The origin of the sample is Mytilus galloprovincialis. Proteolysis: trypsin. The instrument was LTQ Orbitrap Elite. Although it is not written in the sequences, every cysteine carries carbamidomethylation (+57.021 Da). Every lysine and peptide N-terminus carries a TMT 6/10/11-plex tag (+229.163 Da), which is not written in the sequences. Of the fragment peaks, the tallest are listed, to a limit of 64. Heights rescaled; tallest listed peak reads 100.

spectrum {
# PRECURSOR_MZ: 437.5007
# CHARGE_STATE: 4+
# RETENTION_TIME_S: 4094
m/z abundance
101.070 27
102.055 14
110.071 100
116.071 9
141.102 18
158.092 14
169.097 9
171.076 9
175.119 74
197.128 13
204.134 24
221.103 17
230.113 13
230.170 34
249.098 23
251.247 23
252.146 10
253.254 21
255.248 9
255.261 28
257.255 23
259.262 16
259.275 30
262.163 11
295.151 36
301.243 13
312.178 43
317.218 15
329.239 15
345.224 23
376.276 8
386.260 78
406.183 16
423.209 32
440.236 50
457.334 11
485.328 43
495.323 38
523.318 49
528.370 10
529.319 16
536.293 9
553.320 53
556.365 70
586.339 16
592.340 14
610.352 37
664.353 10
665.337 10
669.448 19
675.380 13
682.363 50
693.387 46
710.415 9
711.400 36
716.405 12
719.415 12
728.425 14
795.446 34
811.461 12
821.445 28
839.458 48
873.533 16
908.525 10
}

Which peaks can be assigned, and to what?
175.12 = y1 +R | 312.18 = y2 +H | 440.24 = y3 +Q | 553.32 = y4 +L | 682.36 = y5 +E | 795.45 = y6 +L | 908.53 = y7 +I | 329.24 = b1 +V | 386.26 = b2 +G | 523.32 = b3 +H | 262.16 = b3^2+ | 610.35 = b4 +S | 711.40 = b5 +T | 839.46 = b6 +Q | 158.09 = y1-NH3 | 295.15 = y2-NH3 | 423.21 = y3-NH3 | 536.29 = y4-NH3 | 664.35 = y5-H2O | 665.34 = y5-NH3 | 592.34 = b4-H2O | 693.39 = b5-H2O | 821.45 = b6-H2O | 301.24 = a1 | 495.32 = a3 | 811.46 = a6 | 230.11 = int TQ | 101.07 = imm(Q) | 102.06 = imm(E) | 110.07 = imm(H) | 230.17 = intact tag

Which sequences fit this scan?
VGHSTQILELQHR (prob. 0.99)

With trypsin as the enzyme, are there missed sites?
It has none.

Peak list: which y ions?
y1, y2, y3, y4, y5, y6 and y7.